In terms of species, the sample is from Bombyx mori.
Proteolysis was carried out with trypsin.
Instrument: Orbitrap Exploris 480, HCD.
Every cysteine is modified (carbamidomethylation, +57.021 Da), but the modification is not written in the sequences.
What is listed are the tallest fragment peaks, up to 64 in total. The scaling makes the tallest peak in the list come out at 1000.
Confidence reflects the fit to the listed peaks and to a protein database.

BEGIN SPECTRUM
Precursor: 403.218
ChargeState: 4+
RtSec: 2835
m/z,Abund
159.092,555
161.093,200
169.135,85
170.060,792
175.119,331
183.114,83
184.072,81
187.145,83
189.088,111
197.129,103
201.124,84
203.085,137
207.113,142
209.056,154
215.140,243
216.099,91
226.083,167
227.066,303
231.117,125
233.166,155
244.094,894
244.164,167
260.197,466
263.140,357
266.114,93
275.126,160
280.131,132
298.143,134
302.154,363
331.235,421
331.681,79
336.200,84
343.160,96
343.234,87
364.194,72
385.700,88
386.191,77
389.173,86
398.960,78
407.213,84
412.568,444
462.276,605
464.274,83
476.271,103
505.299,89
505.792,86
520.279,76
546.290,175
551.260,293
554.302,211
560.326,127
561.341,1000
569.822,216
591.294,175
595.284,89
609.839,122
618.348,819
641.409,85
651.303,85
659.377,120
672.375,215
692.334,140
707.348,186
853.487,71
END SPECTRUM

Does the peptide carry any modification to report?
No modifications to list.

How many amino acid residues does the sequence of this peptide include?
13 amino acid residues.

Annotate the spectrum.
y2 (244.164); y5 (641.409); y7 (853.487); y8++ (505.299); y9++ (569.822); y10++ (618.348); y10+++ (412.568); y10-NH3++ (609.839); p-NH3++++ (398.960); imm W (159.092)

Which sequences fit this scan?
WSTPERPDQIRPK
Estimated confidence: confident, 99%

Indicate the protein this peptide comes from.
Titin (A0A8R2R2V0), residues 3242 to 3254; it is shared, with other genes numbering 1.

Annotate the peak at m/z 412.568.
m/z 412.568 is due to y10+++, that is, the last 10 residues (PERPDQIRPK), charge 3+.